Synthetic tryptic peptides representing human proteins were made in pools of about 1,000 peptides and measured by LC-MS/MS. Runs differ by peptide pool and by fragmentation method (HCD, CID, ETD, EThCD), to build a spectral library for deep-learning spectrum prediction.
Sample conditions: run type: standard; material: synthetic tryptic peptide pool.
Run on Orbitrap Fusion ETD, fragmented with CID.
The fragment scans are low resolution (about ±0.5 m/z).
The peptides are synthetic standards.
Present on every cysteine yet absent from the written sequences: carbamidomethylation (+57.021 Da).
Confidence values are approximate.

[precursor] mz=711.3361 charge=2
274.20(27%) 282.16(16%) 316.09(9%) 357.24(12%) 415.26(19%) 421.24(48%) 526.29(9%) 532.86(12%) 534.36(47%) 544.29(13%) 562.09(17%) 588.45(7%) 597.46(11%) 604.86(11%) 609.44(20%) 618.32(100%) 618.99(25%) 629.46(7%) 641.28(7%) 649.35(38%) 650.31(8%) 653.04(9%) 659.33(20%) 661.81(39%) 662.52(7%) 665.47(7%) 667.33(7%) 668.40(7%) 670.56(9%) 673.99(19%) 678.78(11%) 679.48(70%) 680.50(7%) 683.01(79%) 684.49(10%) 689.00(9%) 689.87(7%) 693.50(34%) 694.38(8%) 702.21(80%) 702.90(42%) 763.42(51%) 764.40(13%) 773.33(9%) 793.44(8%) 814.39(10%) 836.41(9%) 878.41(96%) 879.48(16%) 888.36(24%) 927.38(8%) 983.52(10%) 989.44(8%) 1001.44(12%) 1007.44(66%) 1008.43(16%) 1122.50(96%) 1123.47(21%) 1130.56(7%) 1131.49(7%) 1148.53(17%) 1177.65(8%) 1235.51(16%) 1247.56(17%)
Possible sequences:
1. VSLDEDNDRLM[+15.9949]V (0.98)
Bonds covered: 8 of 11
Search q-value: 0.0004
Order not shown by the fragments: R9-V12
Interpreted peaks:
274.20(27%)(unassigned) 282.16(16%)(b3-H2O) 316.09(9%)(unassigned) 357.24(12%)(unassigned) 415.26(19%)(b4) 421.24(48%)(unassigned) 526.29(9%)(b5-H2O) 532.86(12%)(unassigned) 534.36(47%)(y4) 544.29(13%)(b5) 562.09(17%)(unassigned) 588.45(7%)(unassigned) 597.46(11%)(unassigned) 604.86(11%)(unassigned) 609.44(20%)(unassigned) 618.32(100%)(y10++) 618.99(25%)(unassigned) 629.46(7%)(unassigned) 641.28(7%)(b6-H2O) 649.35(38%)(y5) 650.31(8%)(y5 13C) 653.04(9%)(b11++ or y11-H2O++) 659.33(20%)(b6) 661.81(39%)(y11++) 662.52(7%)(unassigned) 665.47(7%)(unassigned) 667.33(7%)(unassigned) 668.40(7%)(unassigned) 670.56(9%)(unassigned) 673.99(19%)(unassigned) 678.78(11%)(unassigned) 679.48(70%)(unassigned) 680.50(7%)(unassigned) 683.01(79%)(unassigned) 684.49(10%)(unassigned) 689.00(9%)(unassigned) 689.87(7%)(unassigned) 693.50(34%)(unassigned) 694.38(8%)(unassigned) 702.21(80%)(parent-H2O++) 702.90(42%)(unassigned) 763.42(51%)(y6) 764.40(13%)(y6 13C) 773.33(9%)(b7) 793.44(8%)(unassigned) 814.39(10%)(unassigned) 836.41(9%)(unassigned) 878.41(96%)(y7) 879.48(16%)(y7 13C) 888.36(24%)(b8) 927.38(8%)(unassigned) 983.52(10%)(unassigned) 989.44(8%)(y8-H2O) 1001.44(12%)(unassigned) 1007.44(66%)(y8) 1008.43(16%)(y8 13C) 1122.50(96%)(y9) 1123.47(21%)(y9 13C) 1130.56(7%)(unassigned) 1131.49(7%)(unassigned) 1148.53(17%)(unassigned) 1177.65(8%)(unassigned) 1235.51(16%)(y10) 1247.56(17%)(unassigned)